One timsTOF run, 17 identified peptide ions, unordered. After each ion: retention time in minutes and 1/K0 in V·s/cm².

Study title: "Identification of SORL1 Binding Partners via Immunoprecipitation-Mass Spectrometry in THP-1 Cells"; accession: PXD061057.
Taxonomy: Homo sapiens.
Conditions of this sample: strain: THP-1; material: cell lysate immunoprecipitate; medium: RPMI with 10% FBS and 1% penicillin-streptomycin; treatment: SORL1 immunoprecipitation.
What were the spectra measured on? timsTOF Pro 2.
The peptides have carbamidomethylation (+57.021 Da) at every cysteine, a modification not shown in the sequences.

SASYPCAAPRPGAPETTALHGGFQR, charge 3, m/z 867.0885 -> 1/K0 1.007, RT 18.2 min
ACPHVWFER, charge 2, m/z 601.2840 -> 1/K0 0.918, RT 17.5 min
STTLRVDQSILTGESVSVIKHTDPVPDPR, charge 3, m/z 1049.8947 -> 1/K0 1.231, RT 28.2 min
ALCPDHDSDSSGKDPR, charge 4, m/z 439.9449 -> 1/K0 0.793, RT 6.3 min
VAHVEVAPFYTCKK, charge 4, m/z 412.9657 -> 1/K0 0.753, RT 16.3 min
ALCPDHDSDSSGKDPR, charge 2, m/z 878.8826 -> 1/K0 1.072, RT 6.3 min
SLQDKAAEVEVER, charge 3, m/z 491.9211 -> 1/K0 0.770, RT 13.1 min
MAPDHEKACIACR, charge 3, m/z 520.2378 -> 1/K0 0.787, RT 7.5 min
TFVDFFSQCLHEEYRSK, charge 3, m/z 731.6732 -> 1/K0 0.938, RT 32.1 min
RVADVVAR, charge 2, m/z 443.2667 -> 1/K0 0.797, RT 7.2 min
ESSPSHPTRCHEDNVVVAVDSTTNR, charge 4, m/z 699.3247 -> 1/K0 0.904, RT 11.9 min
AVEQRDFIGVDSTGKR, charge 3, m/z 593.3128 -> 1/K0 0.866, RT 13.0 min
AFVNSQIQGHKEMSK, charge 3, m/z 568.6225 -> 1/K0 0.825, RT 10.1 min
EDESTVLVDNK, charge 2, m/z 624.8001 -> 1/K0 0.913, RT 12.0 min
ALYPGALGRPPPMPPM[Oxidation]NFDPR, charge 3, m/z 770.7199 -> 1/K0 0.901, RT 28.7 min
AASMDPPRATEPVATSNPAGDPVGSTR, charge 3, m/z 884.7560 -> 1/K0 0.964, RT 17.5 min
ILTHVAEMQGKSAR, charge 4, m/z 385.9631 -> 1/K0 0.772, RT 10.2 min